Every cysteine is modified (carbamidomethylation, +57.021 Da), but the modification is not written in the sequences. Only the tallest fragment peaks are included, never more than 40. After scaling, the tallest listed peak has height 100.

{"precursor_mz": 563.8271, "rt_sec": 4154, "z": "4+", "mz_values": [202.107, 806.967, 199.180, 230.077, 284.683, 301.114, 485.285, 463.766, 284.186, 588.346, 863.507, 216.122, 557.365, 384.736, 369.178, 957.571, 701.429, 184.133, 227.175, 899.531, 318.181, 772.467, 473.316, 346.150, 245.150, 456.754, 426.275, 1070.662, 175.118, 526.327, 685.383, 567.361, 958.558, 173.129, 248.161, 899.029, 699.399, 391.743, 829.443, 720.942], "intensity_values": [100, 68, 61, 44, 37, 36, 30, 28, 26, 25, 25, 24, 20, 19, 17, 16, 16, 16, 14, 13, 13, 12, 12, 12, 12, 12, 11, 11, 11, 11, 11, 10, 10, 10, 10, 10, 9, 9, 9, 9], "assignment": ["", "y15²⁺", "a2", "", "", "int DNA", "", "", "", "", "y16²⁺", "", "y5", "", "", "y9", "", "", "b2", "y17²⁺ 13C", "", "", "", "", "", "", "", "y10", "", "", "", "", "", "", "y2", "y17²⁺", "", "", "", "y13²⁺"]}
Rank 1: LIDNAIGDLEKLSGQKPLVTK
Reliability: fairly confident, 90%
Lower-ranked matches: none in contention
Calculated monoisotopic mass: 2251.2787 Da
Bond coverage: 9 of 20
Observed mass: 2251.279 Da

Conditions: enzyme=trypsin. Fragmentation was carried out by HCD, with Q Exactive HF-X as the instrument.